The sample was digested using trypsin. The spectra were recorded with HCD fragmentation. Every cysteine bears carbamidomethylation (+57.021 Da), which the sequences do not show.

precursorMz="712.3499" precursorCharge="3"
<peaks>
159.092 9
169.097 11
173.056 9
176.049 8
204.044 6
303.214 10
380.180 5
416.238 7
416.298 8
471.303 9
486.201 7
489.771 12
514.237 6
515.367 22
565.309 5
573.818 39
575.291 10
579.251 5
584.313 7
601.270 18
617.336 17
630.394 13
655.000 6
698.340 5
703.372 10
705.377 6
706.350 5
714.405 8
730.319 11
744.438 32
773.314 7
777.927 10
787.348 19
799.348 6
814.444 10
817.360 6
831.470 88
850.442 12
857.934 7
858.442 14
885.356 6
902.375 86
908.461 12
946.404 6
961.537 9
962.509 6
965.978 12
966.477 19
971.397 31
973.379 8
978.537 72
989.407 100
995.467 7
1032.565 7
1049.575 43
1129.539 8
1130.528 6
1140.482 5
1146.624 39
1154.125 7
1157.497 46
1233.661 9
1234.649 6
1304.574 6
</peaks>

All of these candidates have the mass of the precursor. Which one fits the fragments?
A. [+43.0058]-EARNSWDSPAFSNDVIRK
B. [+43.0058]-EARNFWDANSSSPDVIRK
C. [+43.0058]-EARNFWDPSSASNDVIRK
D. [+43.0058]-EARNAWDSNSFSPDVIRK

Answer A: [+43.0058]-EARNSWDSPAFSNDVIRK. Looking at matched b and y ions, we get 23 for A, 6 for B, 10 for C and 7 for D.

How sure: 99%
Matched peaks:
- b8, 989.407
- y7, 831.470
- b7, 902.375
- y8, 978.537
- b10, 1157.497
- y9, 1049.575
- y10²⁺, 573.818
- y10, 1146.624
- y6, 744.438
- b8-H2O, 971.397
- y4, 515.367
- b6, 787.348
- b5, 601.270
- y11²⁺, 617.336
- y5, 630.394
- y8²⁺, 489.771
- int. PA, 169.097
- y7-NH3, 814.444
- y2, 303.214
- b1, 173.056
- y11, 1233.661
- W immonium, 159.092
- y3, 416.298
- y7²⁺, 416.238
- b8-H2O²⁺, 486.201
- b7-NH3, 885.356
- y17³⁺, 655.000
- b11, 1304.574
- b4, 514.237
- y10-NH3²⁺, 565.309
- parent-H2O³⁺, 706.350
- b10²⁺, 579.251